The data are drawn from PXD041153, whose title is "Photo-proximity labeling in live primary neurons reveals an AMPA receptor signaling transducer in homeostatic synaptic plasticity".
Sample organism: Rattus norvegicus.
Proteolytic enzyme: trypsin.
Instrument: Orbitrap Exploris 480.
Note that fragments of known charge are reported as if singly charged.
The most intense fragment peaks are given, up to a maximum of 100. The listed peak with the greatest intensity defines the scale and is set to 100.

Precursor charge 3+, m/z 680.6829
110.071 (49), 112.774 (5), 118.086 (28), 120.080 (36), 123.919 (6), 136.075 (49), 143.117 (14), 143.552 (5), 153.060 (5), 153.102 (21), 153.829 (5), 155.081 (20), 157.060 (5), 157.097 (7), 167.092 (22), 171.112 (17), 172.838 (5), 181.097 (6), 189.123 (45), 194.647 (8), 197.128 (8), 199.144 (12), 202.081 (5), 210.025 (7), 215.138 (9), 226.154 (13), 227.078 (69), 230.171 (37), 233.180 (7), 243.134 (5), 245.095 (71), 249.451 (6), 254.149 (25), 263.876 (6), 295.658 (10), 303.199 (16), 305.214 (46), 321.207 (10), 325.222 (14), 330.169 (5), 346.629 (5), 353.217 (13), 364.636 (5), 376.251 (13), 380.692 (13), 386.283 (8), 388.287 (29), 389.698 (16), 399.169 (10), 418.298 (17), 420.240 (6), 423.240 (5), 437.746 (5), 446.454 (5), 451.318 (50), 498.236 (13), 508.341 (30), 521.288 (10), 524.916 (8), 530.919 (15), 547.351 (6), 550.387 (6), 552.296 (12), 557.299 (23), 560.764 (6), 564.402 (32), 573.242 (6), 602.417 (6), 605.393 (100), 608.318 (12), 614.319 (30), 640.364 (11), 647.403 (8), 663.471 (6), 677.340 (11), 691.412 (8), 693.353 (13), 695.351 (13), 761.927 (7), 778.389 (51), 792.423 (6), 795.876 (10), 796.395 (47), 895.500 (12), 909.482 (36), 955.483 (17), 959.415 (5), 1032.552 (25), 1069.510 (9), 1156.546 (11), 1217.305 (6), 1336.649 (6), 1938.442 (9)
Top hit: (tmtpro)-DTSSTLC(cam)SPMP(ox)GVVVAV - 55%; or (tmtpro)-DTSSTLC(cam)SPM(ox)PGVVVAV - 40%
Taxon: Rattus norvegicus | Measured neutral mass: 2039.027 Da
Fragment annotation (top candidate): 118.086 = y1, 171.112 = y2-H2O, 189.123 = y2, 305.214 = whole tag, 420.240 = b1, 521.288 = b2, 608.318 = b3, 677.340 = b4-H2O, 695.351 = b4, 778.389 = b5-H2O, 796.395 = b5, 909.482 = b6, 1069.510 = b7, 1156.546 = b8